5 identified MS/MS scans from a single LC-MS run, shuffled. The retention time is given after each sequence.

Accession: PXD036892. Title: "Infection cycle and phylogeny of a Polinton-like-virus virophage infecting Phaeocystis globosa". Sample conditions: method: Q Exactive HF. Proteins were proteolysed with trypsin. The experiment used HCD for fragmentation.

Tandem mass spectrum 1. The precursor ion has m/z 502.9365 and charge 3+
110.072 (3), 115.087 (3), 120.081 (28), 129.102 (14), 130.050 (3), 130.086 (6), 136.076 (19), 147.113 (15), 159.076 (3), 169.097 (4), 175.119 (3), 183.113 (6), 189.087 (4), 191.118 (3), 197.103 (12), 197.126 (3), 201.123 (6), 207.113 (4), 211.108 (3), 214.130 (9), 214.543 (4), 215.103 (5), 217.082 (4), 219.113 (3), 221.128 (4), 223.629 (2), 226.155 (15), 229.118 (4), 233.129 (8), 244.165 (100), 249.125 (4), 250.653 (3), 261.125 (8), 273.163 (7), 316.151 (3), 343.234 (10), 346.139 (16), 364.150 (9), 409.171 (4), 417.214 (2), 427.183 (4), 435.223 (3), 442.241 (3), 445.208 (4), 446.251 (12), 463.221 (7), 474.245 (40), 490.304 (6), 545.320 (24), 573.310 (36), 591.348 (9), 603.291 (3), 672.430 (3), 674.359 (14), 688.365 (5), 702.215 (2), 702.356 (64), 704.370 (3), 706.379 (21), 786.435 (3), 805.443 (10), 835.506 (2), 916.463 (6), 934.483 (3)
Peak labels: 147.113 -> y1+; 244.165 -> y2+; 343.234 -> y3+; 490.304 -> y4+; 591.348 -> y5+; 706.379 -> y6+; 805.443 -> y7+; 934.483 -> y8+; 214.130 -> b2+; 474.245 -> b4+; 573.310 -> b5+; 702.356 -> b6+; 129.102 -> y1-H2O+; 130.086 -> y1-NH3+; 226.155 -> y2-H2O+; 688.365 -> y6-H2O+; 197.103 -> b2-NH3+; 446.251 -> a4+; 545.320 -> a5+; 674.359 -> a6+; 189.087 -> int. DT-CO; 201.123 -> int. VE-CO; 211.108 -> int. VE-H2O; 215.103 -> int. VD; 217.082 -> int. DT; 221.128 -> int. TF-CO; 229.118 -> int. VE; 233.129 -> int. PY-CO; 249.125 -> int. TF; 261.125 -> int. PY; 316.151 -> int. VDT; 346.139 -> int. DTF-H2O; 364.150 -> int. DTF; 463.221 -> int. VDTF; 120.081 -> immonium F; 136.076 -> immonium Y
Possible sequences:
#1 GRPYVEVDTFVPK, 0.99
Eluted at 77.5 min

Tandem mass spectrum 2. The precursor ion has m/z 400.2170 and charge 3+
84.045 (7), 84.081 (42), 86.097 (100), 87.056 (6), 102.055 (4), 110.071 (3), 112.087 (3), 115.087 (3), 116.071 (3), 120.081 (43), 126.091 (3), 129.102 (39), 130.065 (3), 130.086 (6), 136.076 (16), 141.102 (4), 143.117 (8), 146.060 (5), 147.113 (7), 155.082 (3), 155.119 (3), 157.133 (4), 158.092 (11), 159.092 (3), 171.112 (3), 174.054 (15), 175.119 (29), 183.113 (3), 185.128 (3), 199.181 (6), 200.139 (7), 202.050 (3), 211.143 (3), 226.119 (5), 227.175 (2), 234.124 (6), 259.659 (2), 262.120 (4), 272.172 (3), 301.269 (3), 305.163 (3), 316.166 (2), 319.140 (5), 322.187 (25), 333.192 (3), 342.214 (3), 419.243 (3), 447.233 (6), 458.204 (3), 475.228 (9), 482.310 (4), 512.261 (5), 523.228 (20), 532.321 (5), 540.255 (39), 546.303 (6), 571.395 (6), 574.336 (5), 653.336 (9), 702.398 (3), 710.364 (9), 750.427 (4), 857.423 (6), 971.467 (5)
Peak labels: 175.119 -> y1+; 322.187 -> y2+; 540.255 -> y3+; 653.336 -> y4+; 710.364 -> y5+; 857.423 -> y6+; 971.467 -> y7+; 342.214 -> b3+; 546.303 -> b5+; 158.092 -> y1-NH3+; 305.163 -> y2-NH3+; 523.228 -> y3-NH3+; 262.120 -> y3-NH3++; 211.143 -> b2-NH3+; 143.117 -> int. GI-CO; 171.112 -> int. GI; 319.140 -> int. NFG; 447.233 -> int. KNFG; 84.081 -> immonium K-NH3; 86.097 -> immonium L/I; 87.056 -> immonium N; 112.087 -> immonium R-NH3; 120.081 -> immonium F; 159.092 -> immonium W
Possible sequences:
#1 VKNFGIW[+31.9898]FR, 0.90
Eluted at 83.4 min

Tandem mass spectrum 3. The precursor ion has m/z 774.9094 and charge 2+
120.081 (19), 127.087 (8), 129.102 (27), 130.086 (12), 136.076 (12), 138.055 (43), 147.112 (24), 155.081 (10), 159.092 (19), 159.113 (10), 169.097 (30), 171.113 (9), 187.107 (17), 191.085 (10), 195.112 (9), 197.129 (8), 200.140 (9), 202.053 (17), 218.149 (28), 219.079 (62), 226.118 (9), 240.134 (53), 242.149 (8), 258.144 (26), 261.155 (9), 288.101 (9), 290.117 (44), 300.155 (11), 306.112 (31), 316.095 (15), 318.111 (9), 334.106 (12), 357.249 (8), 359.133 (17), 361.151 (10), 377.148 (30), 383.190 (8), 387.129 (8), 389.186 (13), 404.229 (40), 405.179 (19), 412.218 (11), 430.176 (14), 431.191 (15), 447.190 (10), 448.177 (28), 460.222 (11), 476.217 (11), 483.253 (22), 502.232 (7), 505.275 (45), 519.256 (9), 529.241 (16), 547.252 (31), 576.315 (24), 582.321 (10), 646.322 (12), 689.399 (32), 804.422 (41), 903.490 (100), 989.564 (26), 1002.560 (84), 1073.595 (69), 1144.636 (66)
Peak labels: 147.112 -> y1+; 218.149 -> y2+; 404.229 -> y3+; 505.275 -> y4+; 576.315 -> y5+; 689.399 -> y6+; 804.422 -> y7+; 903.490 -> y8+; 1002.560 -> y9+; 1073.595 -> y10+; 1144.636 -> y11+; 171.113 -> b2+; 242.149 -> b3+; 405.179 -> b4+; 476.217 -> b5+; 547.252 -> b6+; 646.322 -> b7+; 129.102 -> y1-H2O+; 130.086 -> y1-NH3+; 200.140 -> y2-H2O+; 529.241 -> b6-H2O+; 519.256 -> a6+; 300.155 -> int. DLA; 306.112 -> int. AAM[+31.9898]; 377.148 -> int. AAM[+31.9898]A; 159.092 -> immonium W
Possible sequences:
#1 VAAM[+31.9898]AAVVDLATWAK, 0.90
Eluted at 124.8 min

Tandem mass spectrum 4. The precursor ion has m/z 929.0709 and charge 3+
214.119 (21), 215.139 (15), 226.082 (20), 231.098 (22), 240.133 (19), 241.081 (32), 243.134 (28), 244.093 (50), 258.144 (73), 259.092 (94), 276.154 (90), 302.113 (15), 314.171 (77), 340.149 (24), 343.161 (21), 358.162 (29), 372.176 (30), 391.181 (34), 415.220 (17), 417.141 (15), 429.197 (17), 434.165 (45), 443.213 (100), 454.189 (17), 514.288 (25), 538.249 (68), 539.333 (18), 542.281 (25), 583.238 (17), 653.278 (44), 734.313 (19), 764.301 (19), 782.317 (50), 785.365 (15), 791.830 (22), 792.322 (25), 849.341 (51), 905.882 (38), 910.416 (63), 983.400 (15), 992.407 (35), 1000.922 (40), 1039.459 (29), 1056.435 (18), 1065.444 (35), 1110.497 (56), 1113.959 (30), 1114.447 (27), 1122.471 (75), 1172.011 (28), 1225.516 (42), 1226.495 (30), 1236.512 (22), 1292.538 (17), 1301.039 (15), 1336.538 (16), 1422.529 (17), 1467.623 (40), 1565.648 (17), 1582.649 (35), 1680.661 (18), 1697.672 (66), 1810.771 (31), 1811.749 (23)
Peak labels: 276.154 -> y2+; 391.181 -> y3+; 538.249 -> y4+; 653.278 -> y5+; 782.317 -> y6+; 910.416 -> y7+; 1039.459 -> y8+; 1110.497 -> y9+; 1225.516 -> y10+; 1467.623 -> y12+; 734.313 -> y12++; 1582.649 -> y13+; 791.830 -> y13++; 1697.672 -> y14+; 849.341 -> y14++; 1810.771 -> y15+; 905.882 -> y15++; 1000.922 -> y16++; 1065.444 -> y17++; 1122.471 -> y18++; 1172.011 -> y19++; 1236.512 -> y20++; 1301.039 -> y21++; 314.171 -> b3+; 443.213 -> b4+; 542.281 -> b5+; 785.365 -> b7+; 258.144 -> y2-H2O+; 764.301 -> y6-H2O+; 1336.538 -> y11-NH3+; 1680.661 -> y14-NH3+; 992.407 -> y16-NH3++; 1056.435 -> y17-H2O++; 1113.959 -> y18-NH3++; 1292.538 -> y21-NH3++; 415.220 -> a4+; 514.288 -> a5+; 214.119 -> int. VN; 215.139 -> int. LE-CO; 226.082 -> int. NE-H2O; 231.098 -> int. EE-CO; 241.081 -> int. EE-H2O; 243.134 -> int. LE; 244.093 -> int. NE; 259.092 -> int. EE; 340.149 -> int. EEV-H2O; 343.161 -> int. EVN; 358.162 -> int. EEV; 372.176 -> int. LEE; 434.165 -> int. NEW[+3.9949]
Possible sequences:
#1 ALEEVNEW[+3.9949]LDDNQDAEKEDFDEK, 0.90
Eluted at 97.7 min

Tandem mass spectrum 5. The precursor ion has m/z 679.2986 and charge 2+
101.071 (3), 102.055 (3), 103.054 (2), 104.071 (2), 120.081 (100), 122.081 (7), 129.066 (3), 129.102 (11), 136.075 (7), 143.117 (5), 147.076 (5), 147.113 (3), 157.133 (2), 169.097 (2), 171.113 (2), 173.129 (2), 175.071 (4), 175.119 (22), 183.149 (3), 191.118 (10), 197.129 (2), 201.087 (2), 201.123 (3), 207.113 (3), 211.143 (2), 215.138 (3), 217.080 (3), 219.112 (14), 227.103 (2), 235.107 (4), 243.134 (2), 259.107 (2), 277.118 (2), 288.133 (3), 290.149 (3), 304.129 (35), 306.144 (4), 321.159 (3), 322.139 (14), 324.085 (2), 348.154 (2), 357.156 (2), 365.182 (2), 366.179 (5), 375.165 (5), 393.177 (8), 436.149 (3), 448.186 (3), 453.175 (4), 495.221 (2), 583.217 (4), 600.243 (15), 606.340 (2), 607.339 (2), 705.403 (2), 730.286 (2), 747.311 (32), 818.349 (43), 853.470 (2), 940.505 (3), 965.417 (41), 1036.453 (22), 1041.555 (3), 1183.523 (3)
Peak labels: 175.119 -> y1+; 290.149 -> y2+; 453.175 -> y3+; 600.243 -> y4+; 747.311 -> y5+; 818.349 -> y6+; 965.417 -> y7+; 1036.453 -> y8+; 1183.523 -> y9+; 175.071 -> b2+; 322.139 -> b3+; 393.177 -> b4+; 436.149 -> y3-NH3+; 583.217 -> y4-NH3+; 730.286 -> y5-NH3+; 304.129 -> b3-H2O+; 375.165 -> b4-H2O+; 147.076 -> a2+; 365.182 -> a4+; 191.118 -> int. FA-CO; 207.113 -> int. SF-CO; 219.112 -> int. FA; 235.107 -> int. SF; 288.133 -> int. SFA-H2O; 306.144 -> int. SFA; 366.179 -> int. FAF; 120.081 -> immonium F
Possible sequences:
#1 SSFAFAFFM[+31.9898]DR, 0.90
Eluted at 131.4 min